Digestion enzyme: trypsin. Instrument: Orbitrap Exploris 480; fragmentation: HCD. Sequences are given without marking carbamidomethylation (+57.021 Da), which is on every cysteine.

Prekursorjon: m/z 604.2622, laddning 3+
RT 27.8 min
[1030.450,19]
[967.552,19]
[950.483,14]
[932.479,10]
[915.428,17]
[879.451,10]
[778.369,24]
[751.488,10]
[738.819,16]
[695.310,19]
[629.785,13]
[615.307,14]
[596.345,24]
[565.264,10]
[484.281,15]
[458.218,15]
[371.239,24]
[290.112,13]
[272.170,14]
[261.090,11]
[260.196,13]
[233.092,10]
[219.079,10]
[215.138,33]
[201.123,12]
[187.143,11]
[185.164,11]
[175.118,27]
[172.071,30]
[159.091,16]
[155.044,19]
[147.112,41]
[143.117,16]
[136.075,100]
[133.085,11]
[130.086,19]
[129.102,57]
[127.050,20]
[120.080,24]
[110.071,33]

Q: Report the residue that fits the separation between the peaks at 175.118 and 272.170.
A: Gap 97.052: proline (P), residue mass 97.053.

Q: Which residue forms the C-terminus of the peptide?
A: That is arginine (R).

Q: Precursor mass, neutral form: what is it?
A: In daltons, 1809.765, from (m/z − 1.00728) × 3.

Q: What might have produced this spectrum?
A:
- GNYSMEVDHYEDVPR	99%

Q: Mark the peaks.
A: 136.075 (Imm-Y); 110.071 (Imm-H); 172.071 (b2); 175.118 (y1); 778.369 (y6); 371.239 (y3); 155.044 (b2-NH3); 695.310 (y11++); 1030.450 (y8); 915.428 (y7); 738.819 (y12++); 458.218 (y7++); 272.170 (y2); 615.307 (y5); 629.785 (y10++); 261.090 (internal-ME); 219.079 (internal-SM); 565.264 (y9++); 233.092 (internal-ME-CO)

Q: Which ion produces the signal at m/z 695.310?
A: m/z 695.310 is identified as y11++, representing the last 11 residues (MEVDHYEDVPR), charge 2+.

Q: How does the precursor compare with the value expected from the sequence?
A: The m/z calculates to 604.2615, so the error is +1.1 ppm.

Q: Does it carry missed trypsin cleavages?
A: None were missed.